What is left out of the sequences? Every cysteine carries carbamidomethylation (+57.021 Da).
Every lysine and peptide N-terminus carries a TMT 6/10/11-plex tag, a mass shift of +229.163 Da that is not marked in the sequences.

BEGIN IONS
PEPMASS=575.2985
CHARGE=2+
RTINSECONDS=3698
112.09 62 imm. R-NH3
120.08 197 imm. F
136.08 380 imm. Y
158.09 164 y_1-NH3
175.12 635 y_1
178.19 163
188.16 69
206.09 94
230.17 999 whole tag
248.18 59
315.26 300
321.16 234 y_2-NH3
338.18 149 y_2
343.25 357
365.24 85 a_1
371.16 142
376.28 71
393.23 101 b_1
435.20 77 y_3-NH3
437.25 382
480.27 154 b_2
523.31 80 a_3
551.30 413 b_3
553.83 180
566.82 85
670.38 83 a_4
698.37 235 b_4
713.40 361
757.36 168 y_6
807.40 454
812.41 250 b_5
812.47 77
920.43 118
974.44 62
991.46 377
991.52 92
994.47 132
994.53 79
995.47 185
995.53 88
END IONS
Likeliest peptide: YSAFNYR [near certain]
PTMs: only the fixed ones
Chemical formula: C51[13C]4H77N12[15N]O14
Calculated mass: 1148.5817 Da
Share of listed intensity explained: 53%
Backbone bonds with an ion: 6 of 6
Protein: GTPase IMAP family member 8 (GIMAP8, Q8ND71)
Residues: 396-402
Species: Homo sapiens
Probably mixed in: LPSADVYR, 2+, precursor 575.33. Ions: 437.25: y_3; 713.40: b_5; 807.40: y_7; 812.47: b_6

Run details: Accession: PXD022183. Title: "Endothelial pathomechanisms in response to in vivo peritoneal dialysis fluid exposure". Sampled organism(s): Homo sapiens. The digest was prepared with trypsin. The fragmentation method was HCD, and the measurements were made on Q Exactive.